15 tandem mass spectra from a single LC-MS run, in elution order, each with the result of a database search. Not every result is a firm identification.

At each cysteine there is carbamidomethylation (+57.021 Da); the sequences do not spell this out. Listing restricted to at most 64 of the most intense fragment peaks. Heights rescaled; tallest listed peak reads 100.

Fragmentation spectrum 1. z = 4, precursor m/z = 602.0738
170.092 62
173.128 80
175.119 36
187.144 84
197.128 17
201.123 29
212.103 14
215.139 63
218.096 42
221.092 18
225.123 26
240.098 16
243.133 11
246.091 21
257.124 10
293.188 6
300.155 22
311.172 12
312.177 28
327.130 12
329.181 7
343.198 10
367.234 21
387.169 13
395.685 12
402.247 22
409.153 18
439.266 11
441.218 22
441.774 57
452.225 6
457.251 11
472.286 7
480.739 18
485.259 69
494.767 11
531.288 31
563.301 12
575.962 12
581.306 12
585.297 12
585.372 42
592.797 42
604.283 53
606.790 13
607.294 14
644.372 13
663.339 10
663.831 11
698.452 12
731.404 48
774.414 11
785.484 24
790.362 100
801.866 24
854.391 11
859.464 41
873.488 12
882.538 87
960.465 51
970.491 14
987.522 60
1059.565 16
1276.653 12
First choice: NMYTVARPIETSSAPSLPNVKK isolated at M+2 (high, 90%)
Matched intensity: 19%; Precursor neutral mass: 2404.266 Da (M+2 peak)
Fragment matches:
m/z 218.096: a2
m/z 246.091: b2
m/z 293.188: y5^2
m/z 409.153: b3
m/z 441.774: y8^2
m/z 585.372: y5
m/z 698.452: y6
m/z 785.484: y7
m/z 882.538: y8
m/z 1276.653: b11

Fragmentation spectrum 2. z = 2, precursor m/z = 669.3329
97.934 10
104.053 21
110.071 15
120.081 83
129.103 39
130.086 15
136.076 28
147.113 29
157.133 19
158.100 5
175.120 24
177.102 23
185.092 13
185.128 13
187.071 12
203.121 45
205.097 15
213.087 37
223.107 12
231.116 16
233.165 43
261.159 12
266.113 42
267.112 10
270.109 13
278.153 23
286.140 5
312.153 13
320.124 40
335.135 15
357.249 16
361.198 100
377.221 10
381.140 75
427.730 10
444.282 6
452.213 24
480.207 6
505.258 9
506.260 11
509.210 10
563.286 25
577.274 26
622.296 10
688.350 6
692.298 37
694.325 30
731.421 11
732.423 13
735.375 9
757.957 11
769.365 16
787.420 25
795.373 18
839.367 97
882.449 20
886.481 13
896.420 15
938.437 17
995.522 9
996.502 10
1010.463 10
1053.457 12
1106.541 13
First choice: GFDMVVDESPLK isolated at M+1 (high, 90%)
Matched intensity: 23%; Precursor neutral mass: 1336.651 Da (M+1 peak)
Fragment matches:
m/z 104.053: imm. M
m/z 120.081: imm. F
m/z 129.103: y1-H2O
m/z 130.086: y1-NH3
m/z 147.113: y1
m/z 177.102: a2
m/z 205.097: b2
m/z 320.124: b3
m/z 357.249: y3
m/z 444.282: y4
m/z 688.350: y6
m/z 787.420: y7
m/z 886.481: y8

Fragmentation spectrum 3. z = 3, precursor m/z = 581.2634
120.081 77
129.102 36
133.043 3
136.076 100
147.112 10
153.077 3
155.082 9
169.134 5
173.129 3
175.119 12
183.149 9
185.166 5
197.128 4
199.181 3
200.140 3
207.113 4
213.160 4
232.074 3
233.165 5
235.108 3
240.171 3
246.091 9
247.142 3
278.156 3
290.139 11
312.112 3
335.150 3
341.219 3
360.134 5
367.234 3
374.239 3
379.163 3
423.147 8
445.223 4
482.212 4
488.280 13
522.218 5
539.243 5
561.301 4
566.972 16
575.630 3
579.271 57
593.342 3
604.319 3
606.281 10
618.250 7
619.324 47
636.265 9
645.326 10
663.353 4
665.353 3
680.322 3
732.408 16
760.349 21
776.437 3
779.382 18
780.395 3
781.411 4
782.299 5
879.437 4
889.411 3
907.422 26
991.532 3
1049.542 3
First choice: QETYNYYSLPFCR isolated at M+1 (very high, 99%)
Matched intensity: 46%; Precursor neutral mass: 1740.768 Da (M+1 peak)
Fragment matches:
m/z 120.081: imm. F
m/z 133.043: imm. C(cam)
m/z 136.076: imm. Y
m/z 175.119: y1
m/z 290.139: y4^2
m/z 335.150: y2
m/z 379.163: internal-TYN
m/z 482.212: y3
m/z 522.218: b4
m/z 579.271: y4
m/z 618.250: b5-H2O
m/z 636.265: b5
m/z 779.382: y6
m/z 782.299: b6-NH3

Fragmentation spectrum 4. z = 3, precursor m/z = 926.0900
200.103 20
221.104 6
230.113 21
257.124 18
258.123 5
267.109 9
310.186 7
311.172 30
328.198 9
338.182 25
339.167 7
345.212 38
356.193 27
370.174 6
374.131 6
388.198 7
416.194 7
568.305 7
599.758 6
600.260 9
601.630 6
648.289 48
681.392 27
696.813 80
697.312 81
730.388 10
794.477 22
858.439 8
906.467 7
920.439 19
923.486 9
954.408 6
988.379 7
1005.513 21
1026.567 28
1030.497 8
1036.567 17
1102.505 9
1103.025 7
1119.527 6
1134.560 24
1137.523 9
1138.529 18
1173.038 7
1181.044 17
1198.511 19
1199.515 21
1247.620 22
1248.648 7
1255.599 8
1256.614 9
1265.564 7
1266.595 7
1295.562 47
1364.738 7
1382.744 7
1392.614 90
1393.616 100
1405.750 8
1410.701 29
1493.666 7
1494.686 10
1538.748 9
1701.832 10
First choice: none found
Precursor neutral mass: 2775.248 Da

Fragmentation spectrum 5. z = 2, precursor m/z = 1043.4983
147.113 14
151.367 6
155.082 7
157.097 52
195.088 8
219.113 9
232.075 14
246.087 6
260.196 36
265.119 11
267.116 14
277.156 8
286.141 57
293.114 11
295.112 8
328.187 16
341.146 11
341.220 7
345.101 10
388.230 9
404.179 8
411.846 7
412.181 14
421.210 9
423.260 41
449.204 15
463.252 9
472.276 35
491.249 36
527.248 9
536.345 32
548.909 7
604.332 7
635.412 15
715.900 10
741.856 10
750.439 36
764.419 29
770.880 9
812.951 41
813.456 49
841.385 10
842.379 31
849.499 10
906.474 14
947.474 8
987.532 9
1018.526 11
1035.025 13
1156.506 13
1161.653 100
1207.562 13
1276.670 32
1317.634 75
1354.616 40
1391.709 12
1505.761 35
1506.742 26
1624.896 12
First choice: GVEYMNDDPTNVDVLYIK isolated at M+1 (very high, 98%)
Matched intensity: 50%; Precursor neutral mass: 2084.982 Da (M+1 peak)
Fragment matches:
m/z 147.113: y1
m/z 157.097: b2
m/z 260.196: y2
m/z 265.119: internal-EY-CO
m/z 267.116: internal-YM-CO
m/z 277.156: internal-LY
m/z 286.141: b3
m/z 293.114: internal-EY
m/z 295.112: internal-YM
m/z 328.187: internal-DVL
m/z 421.210: a4
m/z 423.260: y3
m/z 449.204: b4
m/z 491.249: internal-DVLY
m/z 527.248: internal-PTNVD
m/z 536.345: y4
m/z 635.412: y5
m/z 750.439: y6
m/z 849.499: y7
m/z 1161.653: y10
m/z 1276.670: y11
m/z 1391.709: y12
m/z 1505.761: y13

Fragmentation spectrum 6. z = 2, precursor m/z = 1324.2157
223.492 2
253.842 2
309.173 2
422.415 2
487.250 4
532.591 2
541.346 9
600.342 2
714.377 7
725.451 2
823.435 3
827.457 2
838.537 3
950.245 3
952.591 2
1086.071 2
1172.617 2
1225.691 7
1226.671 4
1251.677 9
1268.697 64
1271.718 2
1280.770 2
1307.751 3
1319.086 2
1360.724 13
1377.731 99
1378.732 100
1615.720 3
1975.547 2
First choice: not identified
Precursor neutral mass: 2646.417 Da

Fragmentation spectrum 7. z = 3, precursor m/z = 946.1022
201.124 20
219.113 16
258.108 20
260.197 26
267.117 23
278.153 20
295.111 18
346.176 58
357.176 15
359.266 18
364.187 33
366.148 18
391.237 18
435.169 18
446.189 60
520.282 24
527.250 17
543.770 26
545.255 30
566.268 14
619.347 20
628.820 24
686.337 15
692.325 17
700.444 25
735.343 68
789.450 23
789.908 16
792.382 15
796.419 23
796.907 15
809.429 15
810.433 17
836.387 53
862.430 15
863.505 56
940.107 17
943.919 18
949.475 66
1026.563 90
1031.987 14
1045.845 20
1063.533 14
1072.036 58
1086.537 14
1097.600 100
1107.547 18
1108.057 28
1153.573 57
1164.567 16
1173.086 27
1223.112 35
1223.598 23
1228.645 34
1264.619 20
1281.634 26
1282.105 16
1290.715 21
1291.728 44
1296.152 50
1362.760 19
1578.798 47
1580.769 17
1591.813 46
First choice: LCEEELN[Deamidated]KFWDDGLHLTPQGYDR (moderate, 80%)
Precursor neutral mass: 2835.285 Da
Fragment matches:
m/z 543.770: y9^2
m/z 628.820: y11^2
m/z 686.337: y12^2
m/z 735.343: y6
m/z 836.387: y7
m/z 940.107: p-H2O^3
m/z 949.475: y8
m/z 1031.987: y17^2
m/z 1086.537: y9
m/z 1282.105: y21^2

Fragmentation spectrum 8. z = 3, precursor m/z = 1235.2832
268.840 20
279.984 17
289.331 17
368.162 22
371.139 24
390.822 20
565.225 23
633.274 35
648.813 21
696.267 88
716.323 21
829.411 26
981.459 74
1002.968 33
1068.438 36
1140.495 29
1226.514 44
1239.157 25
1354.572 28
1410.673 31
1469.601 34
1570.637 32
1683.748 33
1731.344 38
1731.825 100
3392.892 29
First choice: LKPAFIRPFGTITAANSSFLTDGASACLVMCEEK isolated at M+1 (high, 90%)
Matched intensity: 38%; Precursor neutral mass: 3702.828 Da (M+1 peak)
Fragment matches:
m/z 565.225: y4
m/z 696.267: y5
m/z 1068.438: y8
m/z 1226.514: y10
m/z 1239.157: b24^2
m/z 1354.572: y12
m/z 1469.601: y13
m/z 1570.637: y14
m/z 1683.748: y15

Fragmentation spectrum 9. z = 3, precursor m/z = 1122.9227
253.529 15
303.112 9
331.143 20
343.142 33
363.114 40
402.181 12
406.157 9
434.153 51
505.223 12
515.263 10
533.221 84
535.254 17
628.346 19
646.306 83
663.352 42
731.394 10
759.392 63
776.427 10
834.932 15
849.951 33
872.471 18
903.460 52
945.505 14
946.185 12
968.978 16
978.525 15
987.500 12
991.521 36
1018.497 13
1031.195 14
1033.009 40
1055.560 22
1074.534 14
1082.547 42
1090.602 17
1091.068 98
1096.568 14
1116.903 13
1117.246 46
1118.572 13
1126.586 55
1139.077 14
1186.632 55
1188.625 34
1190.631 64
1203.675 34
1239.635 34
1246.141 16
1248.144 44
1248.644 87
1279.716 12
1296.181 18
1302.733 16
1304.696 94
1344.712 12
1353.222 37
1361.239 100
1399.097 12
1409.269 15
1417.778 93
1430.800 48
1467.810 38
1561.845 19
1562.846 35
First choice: MACAVLLLDKAPTFHHMQVLVNTVK[Methyl]QEMK (low, 60%)
Precursor neutral mass: 3365.746 Da
Fragment matches:
m/z 303.112: internal-ACA
m/z 331.143: internal-CAV
m/z 363.114: b3
m/z 402.181: internal-ACAV
m/z 406.157: a4
m/z 434.153: b4
m/z 505.223: a5
m/z 533.221: b5
m/z 535.254: y4
m/z 646.306: b6
m/z 731.394: a7
m/z 759.392: b7
m/z 776.427: y6
m/z 834.932: b15^2
m/z 849.951: y14^2
m/z 872.471: b8
m/z 903.460: b16^2
m/z 968.978: b17^2
m/z 987.500: b9
m/z 991.521: y8
m/z 1033.009: b18^2
m/z 1055.560: y27^3
m/z 1082.547: b19^2
m/z 1090.602: y9
m/z 1091.068: y18^2
m/z 1116.903: p-H2O^3
m/z 1117.246: p-NH3^3
m/z 1126.586: y19^2
m/z 1139.077: b20^2
m/z 1186.632: b11
m/z 1188.625: b21^2
m/z 1190.631: y20^2
m/z 1203.675: y10
m/z 1239.635: y21-NH3^2
m/z 1248.144: y21^2
m/z 1248.644: y21^2 isotope
m/z 1296.181: b23^2
m/z 1302.733: y11
m/z 1304.696: y22^2
m/z 1361.239: y23^2
m/z 1409.269: y24-NH3^2
m/z 1417.778: y24^2
m/z 1430.800: y12
m/z 1561.845: y13
m/z 1562.846: y13 isotope

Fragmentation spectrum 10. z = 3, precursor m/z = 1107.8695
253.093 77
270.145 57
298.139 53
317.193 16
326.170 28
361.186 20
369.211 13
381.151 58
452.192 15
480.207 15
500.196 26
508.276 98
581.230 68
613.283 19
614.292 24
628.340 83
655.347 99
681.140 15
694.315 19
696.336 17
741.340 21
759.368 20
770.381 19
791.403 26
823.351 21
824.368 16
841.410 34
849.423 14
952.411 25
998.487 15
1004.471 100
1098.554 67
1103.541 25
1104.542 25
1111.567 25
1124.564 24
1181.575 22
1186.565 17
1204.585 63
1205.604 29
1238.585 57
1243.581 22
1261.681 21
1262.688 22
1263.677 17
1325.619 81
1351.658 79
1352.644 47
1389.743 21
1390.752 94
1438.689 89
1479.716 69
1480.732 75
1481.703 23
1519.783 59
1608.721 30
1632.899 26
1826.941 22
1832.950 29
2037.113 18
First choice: SDPAEIQKEIMTNGPVEGAFTVYADFPTYK isolated at M+3 (moderate, 70%); or SDPAEIQKEIMTN[Deamidated]GPVEGAFTVYADFPTYK isolated at M+2 (very low, 20%)
A deamidated peptide is hard to tell from a heavier isotope of the unmodified one.
Precursor neutral mass: 3320.587 Da (M+3 peak)
Fragment matches (first sequence):
m/z 298.139: internal-PAE
m/z 326.170: internal-PVE
m/z 500.196: b5
m/z 508.276: y4
m/z 613.283: b6
m/z 614.292: b6 isotope
m/z 655.347: y5
m/z 741.340: b7
m/z 770.381: y6
m/z 841.410: y7
m/z 998.487: b9
m/z 1004.471: y8
m/z 1103.541: y9
m/z 1104.542: y9 isotope
m/z 1111.567: b10
m/z 1204.585: y10
m/z 1351.658: y11
m/z 1479.716: y13

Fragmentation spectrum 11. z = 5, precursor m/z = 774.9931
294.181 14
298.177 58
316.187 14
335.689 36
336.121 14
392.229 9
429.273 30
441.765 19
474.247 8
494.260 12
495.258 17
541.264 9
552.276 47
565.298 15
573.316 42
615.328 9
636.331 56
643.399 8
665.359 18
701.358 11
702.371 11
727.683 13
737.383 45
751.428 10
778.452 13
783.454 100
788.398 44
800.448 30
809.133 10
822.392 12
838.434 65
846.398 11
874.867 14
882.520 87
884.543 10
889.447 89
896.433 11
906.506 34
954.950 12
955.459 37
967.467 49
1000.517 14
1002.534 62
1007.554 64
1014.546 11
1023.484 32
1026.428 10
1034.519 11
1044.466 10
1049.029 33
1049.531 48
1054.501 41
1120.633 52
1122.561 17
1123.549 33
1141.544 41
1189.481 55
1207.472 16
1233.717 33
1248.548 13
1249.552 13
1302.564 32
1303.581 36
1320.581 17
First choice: RPYGVPLVMQSFNWQHGVFLATSLSSETTAAAEFK isolated at M+1 (high, 90%)
Matched intensity: 40%; Precursor neutral mass: 3869.929 Da (M+1 peak)
Fragment matches:
m/z 294.181: y2
m/z 335.689: b6^2
m/z 392.229: b7^2
m/z 441.765: b8^2
m/z 474.247: b4
m/z 494.260: y4
m/z 565.298: y5
m/z 573.316: b5
m/z 636.331: y6
m/z 737.383: y7
m/z 783.454: b7
m/z 838.434: y8
m/z 882.520: b8
m/z 967.467: y9
m/z 1049.029: b18^2
m/z 1049.531: b18^2 isotope
m/z 1054.501: y10
m/z 1122.561: b19^2
m/z 1141.544: y11

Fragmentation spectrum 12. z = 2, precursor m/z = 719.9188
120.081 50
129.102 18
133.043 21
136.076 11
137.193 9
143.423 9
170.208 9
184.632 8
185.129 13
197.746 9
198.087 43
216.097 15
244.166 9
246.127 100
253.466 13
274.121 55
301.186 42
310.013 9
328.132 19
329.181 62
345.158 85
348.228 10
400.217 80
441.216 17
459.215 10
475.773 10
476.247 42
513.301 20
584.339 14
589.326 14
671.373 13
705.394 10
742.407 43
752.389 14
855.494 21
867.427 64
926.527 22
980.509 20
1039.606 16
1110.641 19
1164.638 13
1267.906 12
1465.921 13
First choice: [Carbamyl]-TALALAIAQELGPK (high, 90%)
Error: +2.7 ppm; Matched intensity: 40%; Precursor neutral mass: 1437.823 Da
Fragment matches:
m/z 129.102: y1-H2O
m/z 198.087: b2-H2O
m/z 216.097: b2
m/z 244.166: y2
m/z 301.186: y3
m/z 329.181: b3
m/z 400.217: b4
m/z 513.301: b5
m/z 584.339: b6
m/z 671.373: y6
m/z 742.407: y7
m/z 855.494: y8
m/z 926.527: y9
m/z 1039.606: y10
m/z 1110.641: y11

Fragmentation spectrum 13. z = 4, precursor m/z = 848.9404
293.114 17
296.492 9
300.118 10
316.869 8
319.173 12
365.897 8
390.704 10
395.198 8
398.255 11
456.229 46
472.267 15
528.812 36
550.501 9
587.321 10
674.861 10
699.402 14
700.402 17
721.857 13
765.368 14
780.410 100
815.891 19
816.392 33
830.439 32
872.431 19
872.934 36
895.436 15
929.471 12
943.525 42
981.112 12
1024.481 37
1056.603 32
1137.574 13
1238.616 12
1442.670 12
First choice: [Carbamyl]-SLKDLVMLLYETSLLTSGFTLEDPQVHSGR (very low, 25%)
Precursor neutral mass: 3391.732 Da
Fragment matches:
m/z 293.114: internal-YE
m/z 319.173: y3
m/z 390.704: y7^2
m/z 456.229: y4
m/z 472.267: b8^2
m/z 528.812: b9^2
m/z 674.861: b11^2
m/z 699.402: b6
m/z 721.857: y13^2
m/z 765.368: y14^2
m/z 780.410: y7
m/z 815.891: y15^2
m/z 816.392: y15^2 isotope
m/z 830.439: b7
m/z 872.431: y16^2
m/z 872.934: y16^2 isotope
m/z 895.436: y8
m/z 943.525: b8
m/z 1024.481: y9
m/z 1056.603: b9
m/z 1137.574: y10
m/z 1238.616: y11

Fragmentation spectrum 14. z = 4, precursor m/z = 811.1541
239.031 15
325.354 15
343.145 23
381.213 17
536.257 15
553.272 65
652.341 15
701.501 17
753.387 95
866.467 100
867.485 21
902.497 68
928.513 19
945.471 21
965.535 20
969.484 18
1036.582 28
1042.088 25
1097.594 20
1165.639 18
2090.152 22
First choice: MTQIMFETFNSPAMYVAIQAVLSLYASGR isolated at M+2 (low, 55%)
Precursor neutral mass: 3240.587 Da (M+2 peak)
Fragment matches:
m/z 343.145: b3-H2O
m/z 553.272: y5
m/z 753.387: y7
m/z 866.467: y8
m/z 965.535: y9
m/z 1036.582: y10

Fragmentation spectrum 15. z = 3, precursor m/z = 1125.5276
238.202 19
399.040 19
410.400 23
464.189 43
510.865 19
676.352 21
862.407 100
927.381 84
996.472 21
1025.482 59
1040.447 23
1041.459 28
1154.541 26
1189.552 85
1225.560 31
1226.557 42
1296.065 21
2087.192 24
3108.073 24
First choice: YMEAVAAFLPPIDEMEDIIAEYGEVLCER isolated at M+1 (low, 60%)
Precursor neutral mass: 3373.561 Da (M+1 peak)
Fragment matches:
m/z 464.189: y3
m/z 676.352: y5
m/z 862.407: y7
m/z 996.472: b9
m/z 1025.482: y8
m/z 1189.552: y20^2
m/z 1225.560: y10
m/z 1226.557: y10 isotope

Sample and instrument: Organism(s): Nematostella vectensis. The proteins had been digested by trypsin. Fragmentation was carried out by HCD, with Q Exactive as the instrument.